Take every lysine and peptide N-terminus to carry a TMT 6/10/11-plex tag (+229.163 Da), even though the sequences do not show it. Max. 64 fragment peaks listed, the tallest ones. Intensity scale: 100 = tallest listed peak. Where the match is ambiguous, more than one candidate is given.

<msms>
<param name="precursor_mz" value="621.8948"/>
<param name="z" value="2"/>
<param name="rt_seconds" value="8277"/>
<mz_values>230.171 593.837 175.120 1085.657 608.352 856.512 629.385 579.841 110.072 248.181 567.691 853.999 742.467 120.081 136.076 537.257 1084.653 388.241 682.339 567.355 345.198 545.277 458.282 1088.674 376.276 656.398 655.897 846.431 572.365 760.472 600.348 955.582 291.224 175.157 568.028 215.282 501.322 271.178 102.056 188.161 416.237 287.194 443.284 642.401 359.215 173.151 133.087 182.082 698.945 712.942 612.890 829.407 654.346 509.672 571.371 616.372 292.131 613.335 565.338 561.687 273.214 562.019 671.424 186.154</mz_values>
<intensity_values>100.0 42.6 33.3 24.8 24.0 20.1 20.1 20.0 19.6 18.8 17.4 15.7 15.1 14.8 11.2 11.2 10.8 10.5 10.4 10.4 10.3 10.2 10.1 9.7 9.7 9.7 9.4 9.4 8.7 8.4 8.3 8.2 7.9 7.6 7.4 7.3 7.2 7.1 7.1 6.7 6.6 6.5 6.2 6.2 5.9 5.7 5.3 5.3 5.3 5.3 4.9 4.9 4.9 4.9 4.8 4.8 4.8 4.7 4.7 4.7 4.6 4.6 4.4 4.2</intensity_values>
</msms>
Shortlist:
1. GTIAGLNVLR, 99%
Chemical formula: C52[13C]4H100N15[15N]O15; Calculated mass: 1241.7659 Da; Mass error: +7.4 ppm; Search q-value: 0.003; Protein's organism: Homo sapiens; Peptide ends: one end was not made by the enzyme; Order not shown by the fragments: none
Peak identities:
m/z 175.120: y1+
m/z 671.424: y6+
m/z 287.194: b1+
m/z 388.241: b2+
m/z 501.322: b3+
m/z 572.365: b4+
m/z 629.385: b5+
m/z 742.467: b6+
m/z 856.512: b7+
m/z 955.582: b8+
m/z 271.178: y2-NH3+
m/z 612.890: precursor-H2O++
m/z 230.171: whole tag

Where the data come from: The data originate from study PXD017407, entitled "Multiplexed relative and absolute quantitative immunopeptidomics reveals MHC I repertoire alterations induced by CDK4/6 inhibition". Sample: Homo sapiens. The study develops a quantitative immunopeptidomics platform that uses heavy isotope-coded peptide MHC standards and TMT multiplexing to measure MHC class I peptide repertoire changes. Melanoma cell lines were treated with the CDK4/6 inhibitor palbociclib (1 or 10 µM, 72 h) or DMSO, with three biological replicates per condition pooled into TMT 6-plex runs; interferon-gamma stimulation was also profiled. Sample details: strain: SK-MEL-28; material: cultured cells; extract: MHC class I immunoprecipitated peptides. Proteolysis: trypsin. Which instrument and fragmentation? Q Exactive HF and HCD.